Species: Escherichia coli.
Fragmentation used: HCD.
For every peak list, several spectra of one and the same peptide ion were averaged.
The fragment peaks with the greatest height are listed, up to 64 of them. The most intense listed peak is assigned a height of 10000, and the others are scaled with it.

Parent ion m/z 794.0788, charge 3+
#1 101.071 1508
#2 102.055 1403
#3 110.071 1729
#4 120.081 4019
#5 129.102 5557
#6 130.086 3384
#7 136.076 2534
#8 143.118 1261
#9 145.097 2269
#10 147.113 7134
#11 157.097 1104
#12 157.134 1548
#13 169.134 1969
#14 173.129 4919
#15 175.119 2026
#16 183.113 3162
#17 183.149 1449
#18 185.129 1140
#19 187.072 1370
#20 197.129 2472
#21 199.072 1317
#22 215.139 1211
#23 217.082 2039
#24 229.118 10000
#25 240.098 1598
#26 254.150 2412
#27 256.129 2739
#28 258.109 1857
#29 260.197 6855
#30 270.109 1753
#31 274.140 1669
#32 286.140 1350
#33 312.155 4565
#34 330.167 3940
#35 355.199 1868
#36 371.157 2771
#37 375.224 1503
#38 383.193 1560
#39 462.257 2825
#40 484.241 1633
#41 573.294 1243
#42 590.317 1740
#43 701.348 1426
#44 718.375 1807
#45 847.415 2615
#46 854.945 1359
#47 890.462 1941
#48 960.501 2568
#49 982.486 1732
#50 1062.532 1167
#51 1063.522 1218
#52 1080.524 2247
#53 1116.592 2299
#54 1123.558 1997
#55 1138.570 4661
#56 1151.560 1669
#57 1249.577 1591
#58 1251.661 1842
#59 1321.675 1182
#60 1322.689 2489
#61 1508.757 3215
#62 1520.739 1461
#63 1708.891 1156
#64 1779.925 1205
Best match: LDTATVASLGEAIGVLEQQSDLK with a sodium ion in place of a proton (+21.982 Da) (unlocalised) (secure)
Protein: Fatty acid oxidation complex subunit alpha (fadB, P21177)
Species: Escherichia coli
Peak assignments: 101.071 Imm-Q | 102.055 Imm-E | 129.102 y1-H2O | 130.086 y1-NH3 | 147.113 y1 | 157.097 internal GV | 157.134 internal AI-CO | 185.129 internal AI | 187.072 internal GE | 199.072 internal DT-H2O | 217.082 internal DT | 229.118 b2 | 240.098 internal GEA-H2O | 256.129 internal TAT-H2O | 258.109 internal GEA | 260.197 y2 | 274.140 internal TAT | 312.155 b3-H2O | 330.167 b3 | 375.224 y3 | 383.193 b4-H2O | 462.257 y4 | 484.241 b5-H2O | 573.294 y5-NH3 | 590.317 y5 | 701.348 y6-NH3 | 718.375 y6 | 854.945 y16(2+) | 890.462 y17(2+) | 982.486 y8 | 1138.570 y10 | 1251.661 y11 | 1322.689 y12 | 1508.757 y14 | 1708.891 y16 | 1779.925 y17